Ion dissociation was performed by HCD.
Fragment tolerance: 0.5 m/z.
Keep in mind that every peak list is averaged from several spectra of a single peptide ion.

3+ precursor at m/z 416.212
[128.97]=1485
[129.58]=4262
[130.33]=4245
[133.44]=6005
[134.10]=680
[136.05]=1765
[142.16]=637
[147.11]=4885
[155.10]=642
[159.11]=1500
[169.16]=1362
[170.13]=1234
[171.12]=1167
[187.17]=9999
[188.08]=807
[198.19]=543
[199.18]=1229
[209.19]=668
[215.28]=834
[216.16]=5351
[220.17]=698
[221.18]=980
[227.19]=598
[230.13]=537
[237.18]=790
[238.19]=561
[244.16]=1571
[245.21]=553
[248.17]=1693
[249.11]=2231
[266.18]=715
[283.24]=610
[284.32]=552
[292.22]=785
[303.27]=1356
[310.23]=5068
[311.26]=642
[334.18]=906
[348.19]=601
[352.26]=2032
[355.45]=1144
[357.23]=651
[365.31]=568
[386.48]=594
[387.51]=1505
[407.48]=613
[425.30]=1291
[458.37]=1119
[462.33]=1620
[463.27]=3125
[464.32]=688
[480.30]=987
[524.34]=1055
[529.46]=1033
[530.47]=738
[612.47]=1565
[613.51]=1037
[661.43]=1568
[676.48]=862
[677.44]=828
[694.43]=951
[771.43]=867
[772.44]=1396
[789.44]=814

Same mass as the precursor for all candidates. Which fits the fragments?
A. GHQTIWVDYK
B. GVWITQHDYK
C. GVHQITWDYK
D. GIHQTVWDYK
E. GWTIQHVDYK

E
Matched b and y fragment ions: 7 for A, 4 for B, 4 for C, 6 for D and 9 for E.

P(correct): 0.99
Explained peaks:
imm(Y) 136.05
y1 147.11
imm(W) 159.11
a2 216.16
b2 244.16
y2-H2O 292.22
y2 310.23
y3 425.30
b4 458.37
y4 524.34
y5 661.43
y6-H2O 771.43
y6-NH3 772.44
y6 789.44